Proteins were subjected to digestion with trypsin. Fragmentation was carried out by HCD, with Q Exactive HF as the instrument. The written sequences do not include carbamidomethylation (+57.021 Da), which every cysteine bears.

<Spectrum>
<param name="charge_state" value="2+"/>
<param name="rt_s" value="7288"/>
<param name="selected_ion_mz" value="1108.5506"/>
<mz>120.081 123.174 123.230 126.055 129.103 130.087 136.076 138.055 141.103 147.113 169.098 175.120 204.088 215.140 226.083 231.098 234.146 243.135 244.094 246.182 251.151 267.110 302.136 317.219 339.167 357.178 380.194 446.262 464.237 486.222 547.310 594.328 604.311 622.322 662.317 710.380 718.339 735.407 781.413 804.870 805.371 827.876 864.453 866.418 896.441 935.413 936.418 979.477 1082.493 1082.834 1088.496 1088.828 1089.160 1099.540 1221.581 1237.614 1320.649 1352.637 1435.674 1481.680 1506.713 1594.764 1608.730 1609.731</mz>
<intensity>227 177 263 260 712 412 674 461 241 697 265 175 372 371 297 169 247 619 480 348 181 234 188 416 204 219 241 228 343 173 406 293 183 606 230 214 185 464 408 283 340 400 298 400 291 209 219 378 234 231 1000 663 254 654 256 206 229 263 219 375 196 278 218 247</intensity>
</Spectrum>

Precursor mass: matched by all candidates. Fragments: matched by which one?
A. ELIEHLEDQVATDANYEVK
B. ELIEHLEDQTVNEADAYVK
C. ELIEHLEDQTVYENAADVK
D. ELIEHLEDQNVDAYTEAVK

ELIEHLEDQNVDAYTEAVK, choice D.

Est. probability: 98%
Peak identities: 129.103 y(1)-H2O | 147.113 y(1) | 136.076 imm. Y | 1099.540 parent-H2O++ | 243.135 b(2) | 622.322 b(5) | 244.094 int DQ | 735.407 b(6) | 317.219 y(3) | 130.087 y(1)-NH3 | 781.413 y(7) | 547.310 y(5) | 866.418 y(15)++ | 979.477 b(8) | 1481.680 y(13) | 215.140 a(2) | 246.182 y(2) | 864.453 b(7) | 594.328 a(5) | 896.441 y(8) | 1594.764 y(14) | 1352.637 y(12) | 1221.581 b(10) | 380.194 int IEH | 267.110 int EH | 1320.649 b(11) | 446.262 y(4) | 1435.674 b(12) | 710.380 y(6) | 1237.614 y(11) | 1506.713 b(13) | 302.136 int TEA | 718.339 b(12)++ | 604.311 b(5)-H2O | 251.151 int HL | 486.222 int LEDQ | 231.098 int TE